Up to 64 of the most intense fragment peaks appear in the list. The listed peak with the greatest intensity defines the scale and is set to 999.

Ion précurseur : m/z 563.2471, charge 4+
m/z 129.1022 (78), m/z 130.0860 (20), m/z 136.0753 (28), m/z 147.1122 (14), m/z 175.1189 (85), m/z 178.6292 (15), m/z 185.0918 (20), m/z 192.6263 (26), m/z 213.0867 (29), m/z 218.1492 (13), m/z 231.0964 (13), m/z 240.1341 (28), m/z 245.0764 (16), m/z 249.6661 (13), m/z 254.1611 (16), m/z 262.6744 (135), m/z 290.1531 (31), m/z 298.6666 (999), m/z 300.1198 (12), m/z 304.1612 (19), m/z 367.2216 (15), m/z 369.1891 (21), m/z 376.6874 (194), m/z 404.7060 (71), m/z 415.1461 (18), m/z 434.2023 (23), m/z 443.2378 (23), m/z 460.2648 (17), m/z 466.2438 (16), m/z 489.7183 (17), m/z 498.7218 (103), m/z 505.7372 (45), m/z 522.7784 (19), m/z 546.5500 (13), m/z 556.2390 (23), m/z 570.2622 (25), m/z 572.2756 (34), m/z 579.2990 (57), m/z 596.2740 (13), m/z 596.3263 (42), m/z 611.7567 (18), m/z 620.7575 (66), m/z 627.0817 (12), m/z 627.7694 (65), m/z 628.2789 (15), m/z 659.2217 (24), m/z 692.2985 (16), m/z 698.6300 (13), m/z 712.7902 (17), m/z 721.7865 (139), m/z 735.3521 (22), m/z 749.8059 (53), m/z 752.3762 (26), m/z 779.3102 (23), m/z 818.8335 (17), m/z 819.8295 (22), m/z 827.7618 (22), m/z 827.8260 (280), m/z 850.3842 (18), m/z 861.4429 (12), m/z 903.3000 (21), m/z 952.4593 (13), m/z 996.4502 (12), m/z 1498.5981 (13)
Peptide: ARRPDPDSDEDEDYERER (confident, 99%)
Modifications: none
Calculated monoisotopic mass: 2248.9581 Da
Error: +0.5 ppm
Share of listed intensity explained: 83%
Protein match: Splicing factor 45 (RBM17, Q96I25)
Protein positions: 148-165
Species: Homo sapiens
Neutral mass: 2248.959 Da
Order not shown by the fragments: A1-R3, P4-D5, S8-D9, Y14-E15
What each peak is:
| m/z | ion |
|---|---|
| 136.0753 | imm. Y |
| 175.1189 | y1 |
| 185.0918 | internal PD-CO |
| 192.6263 | b3(2+) |
| 213.0867 | internal PD |
| 245.0764 | internal DE |
| 254.1611 | internal RP |
| 290.1531 | b5-NH3(2+) |
| 298.6666 | b5(2+) |
| 300.1198 | internal PDS |
| 304.1612 | y2 |
| 367.2216 | b3-NH3 |
| 369.1891 | internal RPD |
| 376.6874 | y5(2+) |
| 404.7060 | b7(2+) |
| 415.1461 | internal DPDS |
| 434.2023 | y6(2+) |
| 443.2378 | y3-NH3 |
| 460.2648 | y3 |
| 466.2438 | internal RPDP |
| 489.7183 | y7-H2O(2+) |
| 498.7218 | y7(2+) |
| 505.7372 | b9(2+) |
| 556.2390 | y8(2+) |
| 570.2622 | b10(2+) |
| 572.2756 | y4-NH3 |
| 579.2990 | b5-NH3 |
| 596.3263 | b5 |
| 611.7567 | y9-H2O(2+) |
| 620.7575 | y9(2+) |
| 627.7694 | b11(2+) |
| 692.2985 | b12(2+) |
| 712.7902 | y11-H2O(2+) |
| 721.7865 | y11(2+) |
| 735.3521 | y5-NH3 |
| 749.8059 | b13(2+) |
| 752.3762 | y5 |
| 779.3102 | y12(2+) |
| 827.8260 | y13(2+) |
| 996.4502 | y7 |
| 1498.5981 | b13 |

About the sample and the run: Species: Homo sapiens. Sample conditions: clinical group: histologically normal; time: fetal; material: gut; extract: basic reversed-phase peptide fractionation; method: basic reversed-phase fractionation, LTQ Orbitrap Elite; fraction: 01. The spectra were recorded with HCD fragmentation.